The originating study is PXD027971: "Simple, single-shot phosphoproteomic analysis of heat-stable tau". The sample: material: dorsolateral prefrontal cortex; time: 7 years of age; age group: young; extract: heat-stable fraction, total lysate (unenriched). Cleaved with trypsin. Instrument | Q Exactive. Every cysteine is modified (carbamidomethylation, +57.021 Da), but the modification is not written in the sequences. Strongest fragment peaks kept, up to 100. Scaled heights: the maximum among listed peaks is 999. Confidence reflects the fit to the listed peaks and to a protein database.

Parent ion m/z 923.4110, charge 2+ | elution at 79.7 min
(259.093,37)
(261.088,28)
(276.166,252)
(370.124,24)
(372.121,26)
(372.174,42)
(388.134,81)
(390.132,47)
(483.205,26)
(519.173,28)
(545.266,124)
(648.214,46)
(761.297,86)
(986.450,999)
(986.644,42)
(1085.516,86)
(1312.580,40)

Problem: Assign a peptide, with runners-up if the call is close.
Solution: EMEEELVPAGSEPGDTR, probability 99%

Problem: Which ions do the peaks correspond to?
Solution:
  276.166 y2 +TR
  545.266 y5 +PGD
  986.450 y10
  1085.516 y11 +V
  261.088 b2 +EM
  390.132 b3 +E
  519.173 b4 +E
  648.214 b5 +E
  761.297 b6 +L
  372.121 b3-H2O
  259.093 internal EE
  370.124 internal EEE-H2O
  372.174 internal EEL
  388.134 internal EEE

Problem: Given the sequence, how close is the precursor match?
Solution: Theoretical m/z 923.4122; mass error -1.3 ppm.

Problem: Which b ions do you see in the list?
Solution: b2, b3, b4, b5 and b6.

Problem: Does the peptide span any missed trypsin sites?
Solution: Zero missed sites.